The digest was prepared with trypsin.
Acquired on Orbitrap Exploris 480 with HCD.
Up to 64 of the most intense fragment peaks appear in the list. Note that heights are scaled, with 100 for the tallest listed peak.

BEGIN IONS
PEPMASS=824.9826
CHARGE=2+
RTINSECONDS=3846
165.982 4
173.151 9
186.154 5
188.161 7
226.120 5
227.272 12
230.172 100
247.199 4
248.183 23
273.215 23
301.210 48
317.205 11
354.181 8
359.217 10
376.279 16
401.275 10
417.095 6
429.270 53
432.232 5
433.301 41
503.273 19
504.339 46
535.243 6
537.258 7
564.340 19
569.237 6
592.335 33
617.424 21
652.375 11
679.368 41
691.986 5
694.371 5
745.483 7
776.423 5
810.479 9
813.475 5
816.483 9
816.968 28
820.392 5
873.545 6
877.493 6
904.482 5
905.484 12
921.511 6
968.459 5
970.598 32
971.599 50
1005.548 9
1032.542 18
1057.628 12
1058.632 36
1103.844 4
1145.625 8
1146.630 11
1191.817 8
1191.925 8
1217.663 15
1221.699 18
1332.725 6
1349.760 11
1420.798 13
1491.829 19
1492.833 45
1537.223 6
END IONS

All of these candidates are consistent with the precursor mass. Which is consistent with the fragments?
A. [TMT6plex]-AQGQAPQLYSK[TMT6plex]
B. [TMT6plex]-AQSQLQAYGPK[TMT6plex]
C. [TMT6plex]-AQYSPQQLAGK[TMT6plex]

Choose C, [TMT6plex]-AQYSPQQLAGK[TMT6plex]. Matched fragment ions of the b and y series: 3 for A, 3 for B and 16 for C.

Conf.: 0.99
What each peak is: PQ internal at 226.120; tag ion at 230.172; a1 at 273.215; b1 at 301.210; PQQ internal at 354.181; y1 at 376.279; a2 at 401.275; b2 at 429.270; y2 at 433.301; y3 at 504.339; a3 at 564.340; b3 at 592.335; y4 at 617.424; b4 at 679.368; y5 at 745.483; b5 at 776.423; y6 at 873.545; b6 at 904.482; y7 at 970.598; b7 at 1032.542; y8 at 1057.628; b8 at 1145.625